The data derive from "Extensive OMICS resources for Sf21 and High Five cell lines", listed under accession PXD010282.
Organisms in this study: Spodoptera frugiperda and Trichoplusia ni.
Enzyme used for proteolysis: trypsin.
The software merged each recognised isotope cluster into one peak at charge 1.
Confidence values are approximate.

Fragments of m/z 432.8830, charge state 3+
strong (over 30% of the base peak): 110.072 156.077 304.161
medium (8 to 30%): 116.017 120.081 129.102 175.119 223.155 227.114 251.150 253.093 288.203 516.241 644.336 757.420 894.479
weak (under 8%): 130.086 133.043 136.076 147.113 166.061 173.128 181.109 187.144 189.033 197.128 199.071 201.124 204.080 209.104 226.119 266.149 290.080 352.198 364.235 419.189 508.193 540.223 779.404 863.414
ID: [Formyl]-C[Carbamidomethyl]TLHLKPDER
Est. probability: 0.90
Close rivals: none found
Elemental formula: C54H89N17O18S
Share of listed intensity explained: 58%
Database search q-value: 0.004
Measured neutral mass: 1295.627 Da
Assigned peaks:
imm. H: 110.072
imm. C(cam): 133.043
y1: 175.119
b1: 189.033
int. LH-CO: 223.155
int. LH: 251.150
b2: 290.080
y2: 304.161
int. TLH: 352.198
int. LHL: 364.235
y3: 419.189
y4: 516.241
b4: 540.223
y5: 644.336
y6: 757.420
y7: 894.479